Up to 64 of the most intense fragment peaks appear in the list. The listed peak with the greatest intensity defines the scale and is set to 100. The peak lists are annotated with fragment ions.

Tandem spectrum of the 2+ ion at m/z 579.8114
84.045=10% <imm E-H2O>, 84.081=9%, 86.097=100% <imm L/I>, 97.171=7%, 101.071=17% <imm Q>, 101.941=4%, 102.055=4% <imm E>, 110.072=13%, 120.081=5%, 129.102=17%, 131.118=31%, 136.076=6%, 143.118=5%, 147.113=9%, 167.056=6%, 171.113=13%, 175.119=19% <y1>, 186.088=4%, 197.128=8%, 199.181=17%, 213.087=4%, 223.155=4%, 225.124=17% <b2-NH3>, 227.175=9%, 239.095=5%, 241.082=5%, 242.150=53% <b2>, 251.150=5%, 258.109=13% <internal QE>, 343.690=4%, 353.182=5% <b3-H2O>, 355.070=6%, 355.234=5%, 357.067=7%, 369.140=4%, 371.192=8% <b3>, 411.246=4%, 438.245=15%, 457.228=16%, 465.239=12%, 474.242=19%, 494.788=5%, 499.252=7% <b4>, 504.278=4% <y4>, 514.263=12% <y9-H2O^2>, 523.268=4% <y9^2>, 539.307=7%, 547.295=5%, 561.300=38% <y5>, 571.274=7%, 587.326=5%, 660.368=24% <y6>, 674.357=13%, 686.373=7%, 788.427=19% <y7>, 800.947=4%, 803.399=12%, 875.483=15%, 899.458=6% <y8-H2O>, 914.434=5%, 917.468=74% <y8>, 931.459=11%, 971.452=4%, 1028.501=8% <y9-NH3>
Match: LQEQVGSLER - 99%
PTMs: none
Elemental formula: C48H83N15O18
Mass error: +3.6 ppm
Explained intensity: 54%
Source protein: Transport and Golgi organization protein 1 (Tango1, Q9VMA7)
Residues: 889-898
Organism: Drosophila melanogaster
Observed mass: 1157.608 Da
Order taken from the database: S7-E9

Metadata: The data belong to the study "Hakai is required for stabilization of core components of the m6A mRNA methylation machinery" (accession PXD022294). The origin of the sample is Drosophila melanogaster. Conditions of this sample: strain: S2R+; material: cells; genotype: control knockdown (lacZ dsRNA). Digested with trypsin. Fragmentation by HCD; spectra measured on Q Exactive Plus.